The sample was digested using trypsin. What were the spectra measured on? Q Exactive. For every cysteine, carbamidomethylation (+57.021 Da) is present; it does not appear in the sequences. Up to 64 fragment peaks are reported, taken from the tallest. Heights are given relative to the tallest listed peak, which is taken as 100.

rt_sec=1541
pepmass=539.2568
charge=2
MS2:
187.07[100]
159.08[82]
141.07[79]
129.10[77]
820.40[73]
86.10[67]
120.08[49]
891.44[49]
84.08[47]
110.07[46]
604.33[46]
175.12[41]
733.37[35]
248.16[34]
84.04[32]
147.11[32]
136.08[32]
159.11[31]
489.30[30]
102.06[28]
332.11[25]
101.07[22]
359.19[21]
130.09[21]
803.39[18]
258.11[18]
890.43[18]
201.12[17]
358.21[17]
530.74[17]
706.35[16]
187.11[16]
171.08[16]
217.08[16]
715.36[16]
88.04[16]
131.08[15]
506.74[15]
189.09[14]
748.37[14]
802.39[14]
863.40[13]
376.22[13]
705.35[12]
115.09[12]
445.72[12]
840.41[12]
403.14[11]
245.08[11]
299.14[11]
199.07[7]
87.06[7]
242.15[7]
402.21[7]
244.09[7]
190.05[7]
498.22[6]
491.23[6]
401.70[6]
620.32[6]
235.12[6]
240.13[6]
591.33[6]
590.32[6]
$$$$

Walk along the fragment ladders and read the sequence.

Neutral mass 1076.499 Da (precursor m/z 539.2568, 2+).

Starting from water plus a proton (19.018), the y series reads from the C-terminus:
y1 147.11: +128.09 = K
y2 248.16: +101.05 = T
y3 376.22: +128.06 = Q
y4 489.30: +113.08 = L/I
y5 604.33: +115.03 = D
y6 733.37: +129.04 = E
y7 820.40: +87.03 = S
y8 891.44: +71.04 = A
Mass difference, last y ion to MH+: 186.07 = maybe W, or A + D, or E + G; order not shown

b series, read from the N-terminus, beginning at a proton (1.007):
b? 187.07: +186.06 = maybe W, or A + D, or E + G; order not shown
b? 258.11: +71.04 = A

That gives [186.06 Da]ASEDLQTK; these steps do not settle the rest. Leu and Ile weigh the same, so both are written L.

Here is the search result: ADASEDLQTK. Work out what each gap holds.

AD accounts for the 186.06 gap (calc. 186.064).
The whole peptide comes to 1076.499 Da, against 1076.499 measured.

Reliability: 0.99
Peak annotations: y1 = 147.11; y2 = 248.16; y3 = 376.22; y4 = 489.30; y5 = 604.33; y6 = 733.37; y7 = 820.40; y8 = 891.44; b2 = 187.07; b3 = 258.11; y1-H2O = 129.10; y1-NH3 = 130.09; y3-H2O = 358.21; y3-NH3 = 359.19; y6-H2O = 715.36; y7-H2O = 802.39; y7-H2O^2 = 401.70; a2 = 159.08; parent-NH3^2 = 530.74; int(SE-CO) = 189.09; int(SE-H2O) = 199.07; int(SE) = 217.08; int(LQ) = 242.15; int(ED) = 245.08; int(SED) = 332.11; int(DASE) = 403.14; E-H2O immonium = 84.04; K-NH3 immonium = 84.08; L/I immonium = 86.10; D immonium = 88.04; Q immonium = 101.07; E immonium = 102.06